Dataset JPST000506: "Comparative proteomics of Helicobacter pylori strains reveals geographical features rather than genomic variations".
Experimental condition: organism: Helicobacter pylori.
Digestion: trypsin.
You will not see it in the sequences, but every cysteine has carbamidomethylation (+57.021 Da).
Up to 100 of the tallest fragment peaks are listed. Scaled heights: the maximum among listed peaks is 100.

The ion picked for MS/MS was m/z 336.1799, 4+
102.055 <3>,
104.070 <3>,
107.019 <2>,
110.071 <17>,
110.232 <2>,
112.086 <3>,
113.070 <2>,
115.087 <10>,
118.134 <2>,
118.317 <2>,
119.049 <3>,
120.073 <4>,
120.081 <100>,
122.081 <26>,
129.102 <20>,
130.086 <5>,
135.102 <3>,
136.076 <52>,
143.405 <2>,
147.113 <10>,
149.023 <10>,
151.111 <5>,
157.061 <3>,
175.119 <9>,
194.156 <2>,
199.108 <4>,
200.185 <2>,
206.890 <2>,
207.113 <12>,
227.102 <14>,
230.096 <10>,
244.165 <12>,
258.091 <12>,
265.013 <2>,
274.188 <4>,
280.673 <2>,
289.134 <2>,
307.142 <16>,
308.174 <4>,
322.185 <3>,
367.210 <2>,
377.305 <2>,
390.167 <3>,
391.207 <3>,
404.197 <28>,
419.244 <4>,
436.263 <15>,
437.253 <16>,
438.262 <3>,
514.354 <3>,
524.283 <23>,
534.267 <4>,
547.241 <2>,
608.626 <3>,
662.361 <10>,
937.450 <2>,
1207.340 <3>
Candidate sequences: {"KGIHPEYIPCK": "99%"}
Mods: only the fixed ones
Elemental formula: C61H96N16O16S
Intensity explained: 36%
Cleavages seen: 5 of 10
Stretches of unproven order: K1-H4, P5-E6, Y7-I8
Fragment annotation: immonium E = 102.055, immonium H = 110.071, y1-18 = 129.102, y1-17 = 130.086, immonium Y = 136.076, y1 = 147.113, y2-18 = 289.134, y2 = 307.142, internal GIH = 308.174, internal PEY = 390.167, y3 = 404.197, b4-17 = 419.244, b4 = 436.263, b6 = 662.361